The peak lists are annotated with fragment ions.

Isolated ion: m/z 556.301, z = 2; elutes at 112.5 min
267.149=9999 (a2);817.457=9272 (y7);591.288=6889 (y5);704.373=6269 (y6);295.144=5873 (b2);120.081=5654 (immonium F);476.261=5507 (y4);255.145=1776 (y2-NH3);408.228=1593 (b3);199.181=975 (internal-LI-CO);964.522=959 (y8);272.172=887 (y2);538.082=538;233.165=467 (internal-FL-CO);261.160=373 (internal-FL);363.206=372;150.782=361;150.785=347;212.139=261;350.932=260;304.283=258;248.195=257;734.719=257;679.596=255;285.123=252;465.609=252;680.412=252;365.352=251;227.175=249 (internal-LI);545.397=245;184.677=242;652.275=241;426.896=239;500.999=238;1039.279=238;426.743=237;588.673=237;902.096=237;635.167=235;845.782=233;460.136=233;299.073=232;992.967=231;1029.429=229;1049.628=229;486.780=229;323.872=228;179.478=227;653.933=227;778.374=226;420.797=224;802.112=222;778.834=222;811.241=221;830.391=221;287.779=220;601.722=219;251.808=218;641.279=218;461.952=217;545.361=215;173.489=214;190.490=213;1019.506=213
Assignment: FFLIDGFPR
Confidence: 99%
Matched intensity: 82%; Cleavages seen: 6 of 8; Order not fixed by the main ion series: G6-F7, P8-R9

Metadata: Organism: Chlamydomonas reinhardtii. The sample: material: soluble secretome of mating gametes; extract: SDS-PAGE gel slice, tryptic digest. For digestion, trypsin was used. The peptides were measured on Orbitrap Fusion.